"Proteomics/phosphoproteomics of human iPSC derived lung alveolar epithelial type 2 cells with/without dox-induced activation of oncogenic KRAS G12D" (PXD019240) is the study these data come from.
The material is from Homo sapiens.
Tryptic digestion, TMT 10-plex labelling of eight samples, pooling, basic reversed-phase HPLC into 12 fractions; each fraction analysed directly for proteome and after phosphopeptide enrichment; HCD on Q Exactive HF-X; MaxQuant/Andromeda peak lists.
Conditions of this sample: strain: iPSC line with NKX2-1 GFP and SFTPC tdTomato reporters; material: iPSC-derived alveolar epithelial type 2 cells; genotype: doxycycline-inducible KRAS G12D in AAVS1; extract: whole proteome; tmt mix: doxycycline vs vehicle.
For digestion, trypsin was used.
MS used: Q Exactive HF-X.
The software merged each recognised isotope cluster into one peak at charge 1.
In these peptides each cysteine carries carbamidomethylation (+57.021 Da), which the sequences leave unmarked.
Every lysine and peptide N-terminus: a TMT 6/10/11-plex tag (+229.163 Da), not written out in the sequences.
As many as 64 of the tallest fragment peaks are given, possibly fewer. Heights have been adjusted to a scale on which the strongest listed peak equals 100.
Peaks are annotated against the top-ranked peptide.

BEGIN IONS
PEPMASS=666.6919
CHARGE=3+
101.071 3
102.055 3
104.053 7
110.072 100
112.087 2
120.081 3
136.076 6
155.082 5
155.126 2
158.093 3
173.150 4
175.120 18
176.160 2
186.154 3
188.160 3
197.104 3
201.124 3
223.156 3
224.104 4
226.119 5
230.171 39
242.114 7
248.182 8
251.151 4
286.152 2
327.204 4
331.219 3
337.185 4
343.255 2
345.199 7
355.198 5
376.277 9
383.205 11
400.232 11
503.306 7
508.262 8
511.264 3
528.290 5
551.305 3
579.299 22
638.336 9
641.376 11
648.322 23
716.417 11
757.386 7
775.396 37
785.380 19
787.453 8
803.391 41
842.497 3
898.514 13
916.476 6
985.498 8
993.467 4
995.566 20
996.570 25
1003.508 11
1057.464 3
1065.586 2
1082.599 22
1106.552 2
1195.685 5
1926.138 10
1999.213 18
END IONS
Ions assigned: 175.120 is y1 +R, 400.232 is y3 +PQ, 528.290 is y4 +Q, 641.376 is y5 +I, 898.514 is y8 +GSI, 995.566 is y9 +P, 1082.599 is y10 +S, 1195.685 is y11 +L, 345.199 is b1 +D, 508.262 is b2 +Y, 579.299 is b3 +A, 803.391 is b5 +SH, 916.476 is b6 +L, 1003.508 is b7 +S, 158.093 is y1-NH3, 286.152 is y2-NH3, 383.205 is y3-NH3, 511.264 is y4-NH3, 648.322 is b4-H2O, 785.380 is b5-H2O, 985.498 is b7-H2O, 551.305 is a3, 775.396 is a5, 155.082 is PG internal, 201.124 is LS internal, 223.156 is HL-CO internal, 224.104 is SPG-H2O internal, 226.119 is QP internal, 242.114 is SPG internal, 251.151 is HL internal, 355.198 is LSPG internal, 101.071 is imm Q, 110.072 is imm H, 112.087 is imm R-NH3, 136.076 is imm Y, 230.171 is whole tag, 996.570 is y9 isotope
Rank 1: DYASHLSPGSIIQPQR
Reliability: near certain, 99%
PTMs: only the fixed ones; Calculated mass: 1997.0533 Da; Mass error: +0.3 ppm; Matched intensity: 78%; Bond coverage: 11 of 15; Source protein: Nuclear receptor corepressor 2 (NCOR2, Q9Y618); Position in protein: 48-63; Protein's organism: Homo sapiens; Observed mass: 1997.054 Da; Residues whose order the peaks leave open: S4-H5, G9-I11, P14-Q15